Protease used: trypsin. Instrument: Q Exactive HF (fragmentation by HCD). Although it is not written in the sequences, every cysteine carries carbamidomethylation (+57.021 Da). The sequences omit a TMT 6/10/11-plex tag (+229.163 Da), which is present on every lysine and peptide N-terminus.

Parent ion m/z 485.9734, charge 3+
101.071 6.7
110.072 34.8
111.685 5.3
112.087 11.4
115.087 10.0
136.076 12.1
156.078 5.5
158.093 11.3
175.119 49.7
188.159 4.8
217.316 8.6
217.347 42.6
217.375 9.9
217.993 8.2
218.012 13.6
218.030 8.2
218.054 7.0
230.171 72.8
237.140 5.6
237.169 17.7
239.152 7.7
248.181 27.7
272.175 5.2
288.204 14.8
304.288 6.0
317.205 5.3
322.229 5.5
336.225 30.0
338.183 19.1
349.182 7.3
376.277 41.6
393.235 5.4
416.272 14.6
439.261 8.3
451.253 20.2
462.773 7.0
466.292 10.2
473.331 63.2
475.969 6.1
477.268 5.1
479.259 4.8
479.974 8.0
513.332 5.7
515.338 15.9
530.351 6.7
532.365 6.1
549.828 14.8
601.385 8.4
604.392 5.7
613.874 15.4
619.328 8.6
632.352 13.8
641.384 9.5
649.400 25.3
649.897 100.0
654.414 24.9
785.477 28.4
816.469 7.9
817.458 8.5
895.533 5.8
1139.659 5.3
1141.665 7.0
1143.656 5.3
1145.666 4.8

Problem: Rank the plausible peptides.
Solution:
#1 SVVRPSGAPK, 99%

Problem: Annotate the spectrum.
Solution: 112.09 = R-NH3 immonium, 230.17 = cleaved tag, 237.17 = y2²⁺, 317.21 = b1, 336.23 = b4²⁺, 376.28 = y1, 393.24 = y6²⁺, 416.27 = b2, 462.77 = y7-NH3²⁺, 473.33 = y2, 479.97 = precursor-H2O³⁺, 515.34 = b3, 601.39 = y4, 654.41 = b4-NH3, 785.48 = y6, 895.53 = b7-NH3

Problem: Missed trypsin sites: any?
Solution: Zero.

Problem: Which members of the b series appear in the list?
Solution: b1, b2, b3 and b4.

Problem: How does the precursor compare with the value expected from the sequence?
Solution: That is an error of +0.6 ppm, since the calculated m/z is 485.9731.

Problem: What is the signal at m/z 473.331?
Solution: Assignment for m/z 473.331: y2, i.e. the last 2 residues (PK), charge 1+.